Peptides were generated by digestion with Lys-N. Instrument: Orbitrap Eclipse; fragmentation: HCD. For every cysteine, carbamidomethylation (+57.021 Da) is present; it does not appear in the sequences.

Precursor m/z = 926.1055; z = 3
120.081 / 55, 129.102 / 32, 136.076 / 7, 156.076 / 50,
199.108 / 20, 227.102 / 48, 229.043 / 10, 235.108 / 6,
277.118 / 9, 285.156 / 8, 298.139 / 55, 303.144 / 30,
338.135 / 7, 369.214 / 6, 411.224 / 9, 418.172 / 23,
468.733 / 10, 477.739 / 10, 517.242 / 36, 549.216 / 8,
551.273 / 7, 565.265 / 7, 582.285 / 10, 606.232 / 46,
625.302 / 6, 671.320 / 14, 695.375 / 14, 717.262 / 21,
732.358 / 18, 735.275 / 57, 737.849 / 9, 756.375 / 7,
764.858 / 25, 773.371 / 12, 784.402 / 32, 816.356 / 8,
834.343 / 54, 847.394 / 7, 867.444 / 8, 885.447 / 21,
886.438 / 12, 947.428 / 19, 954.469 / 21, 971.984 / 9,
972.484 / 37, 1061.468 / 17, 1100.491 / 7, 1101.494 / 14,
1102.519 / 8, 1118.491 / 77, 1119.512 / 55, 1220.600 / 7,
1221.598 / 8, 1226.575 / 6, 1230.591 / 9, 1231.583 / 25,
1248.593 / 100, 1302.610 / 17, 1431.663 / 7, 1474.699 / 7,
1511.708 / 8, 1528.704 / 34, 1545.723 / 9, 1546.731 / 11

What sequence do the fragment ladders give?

With a charge of 3+, the precursor at m/z 926.1055 amounts to 2775.295 Da as a neutral molecule.

The y series goes from the C-terminus, and its starting value is water plus a proton (19.018):
y1 156.076: +137.058 = H
y2 303.144: +147.068 = F
y3 418.172: +115.028 = D
y4 549.216: +131.044 = M
y5 606.232: +57.016 = G
y6 735.275: +129.043 = E
y7 834.343: +99.068 = V
y8 947.428: +113.085 = L/I
y9 1061.468: +114.040 = N
y10 1118.491: +57.023 = G
y11 1231.583: +113.092 = L/I
y12 1302.610: +71.027 = A
y13 1431.663: +129.053 = E
y14 1528.704: +97.041 = P
From the end of the y ladder to the whole peptide (MH+): 1247.60 = an unresolved gap

In the b series, reading runs from the N-terminus and begins at a proton (1.007):
b 517.242: +516.235 = an unresolved gap
b 671.320: +154.078 = possibly G + P (order not shown)
b 784.402: +113.082 = L/I
b 885.447: +101.045 = T
b 972.484: +87.037 = S
b 1248.593: +276.109 = possibly E + F (order not shown)
b 1474.699: +226.106 = possibly E + P (order not shown)
b 1545.723: +71.024 = A

Partial sequence: [516.235 Da][154.078 Da]LTS[276.109 Da]PEALGNLVEGMDFH. Each L may be isoleucine.

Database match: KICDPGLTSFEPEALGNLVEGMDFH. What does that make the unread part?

The gap of 516.235 is KIC(+57.02)D, calculated 516.237.
The gap of 154.078 is PG, calculated 154.074.
The gap of 276.109 is FE, calculated 276.111.
Total: 2775.288 Da calculated, 2775.295 Da from the precursor.

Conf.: very high, 99%
Peaks accounted for:
1248.593 b11
1118.491 y10
735.275 y6
120.081 immonium F
298.139 int. PEA
834.343 y7
156.076 y1
227.102 int. EP
606.232 y5
972.484 b9
517.242 b4
1528.704 y14
784.402 b7
303.144 y2
764.858 y14(2+)
1231.583 y11
418.172 y3
954.469 b9-H2O
885.447 b8
717.262 y6-H2O
199.108 int. EP-CO
947.428 y8
1061.468 y9
1302.610 y12
671.320 b6
773.371 b14(2+)
1546.731 b14+i
477.739 b9-H2O(2+)
582.285 int. PEALGN
277.118 int. FE
737.849 b13(2+)
1545.723 b14
1230.591 b11-H2O
411.224 int. PEAL
971.984 b18(2+)
867.444 b8-H2O
285.156 int. LGN
549.216 y4
1102.519 b10-NH3
1221.598 a11+i
551.273 b10-H2O(2+)
1220.600 a11
1100.491 y10-H2O
1474.699 b13
1431.663 y13
369.214 int. PGLT
235.108 int. SF